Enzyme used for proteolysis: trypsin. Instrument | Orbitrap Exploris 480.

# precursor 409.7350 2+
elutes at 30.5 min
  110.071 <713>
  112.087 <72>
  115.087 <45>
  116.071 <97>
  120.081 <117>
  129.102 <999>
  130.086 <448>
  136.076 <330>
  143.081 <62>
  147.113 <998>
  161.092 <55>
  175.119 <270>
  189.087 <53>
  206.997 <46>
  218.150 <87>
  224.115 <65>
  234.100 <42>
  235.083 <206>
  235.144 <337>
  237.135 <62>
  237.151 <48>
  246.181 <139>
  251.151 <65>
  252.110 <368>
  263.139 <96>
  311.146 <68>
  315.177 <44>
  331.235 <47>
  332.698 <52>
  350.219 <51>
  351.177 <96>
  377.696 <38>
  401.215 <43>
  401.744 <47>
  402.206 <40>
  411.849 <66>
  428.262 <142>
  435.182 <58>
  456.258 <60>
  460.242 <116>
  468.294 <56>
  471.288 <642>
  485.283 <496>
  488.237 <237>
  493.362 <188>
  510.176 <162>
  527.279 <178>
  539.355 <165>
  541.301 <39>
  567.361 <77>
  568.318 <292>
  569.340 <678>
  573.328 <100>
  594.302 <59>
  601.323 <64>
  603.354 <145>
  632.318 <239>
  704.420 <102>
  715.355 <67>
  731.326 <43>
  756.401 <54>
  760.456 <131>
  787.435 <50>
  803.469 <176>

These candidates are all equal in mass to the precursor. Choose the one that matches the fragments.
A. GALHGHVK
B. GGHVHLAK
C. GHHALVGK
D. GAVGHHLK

Option B: GGHVHLAK. The b and y ion matches total 2 for A, 10 for B, 1 for C and 1 for D.

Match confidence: 0.99
Identified fragments: {"110.071": "imm H", "129.102": "y1-H2O", "130.086": "y1-NH3", "147.113": "y1", "218.150": "y2", "224.115": "a3", "234.100": "b3-H2O", "252.110": "b3", "331.235": "y3", "350.219": "int. VHL", "351.177": "b4", "460.242": "a5", "468.294": "y4", "488.237": "b5", "567.361": "y5", "573.328": "a6", "601.323": "b6", "704.420": "y6"}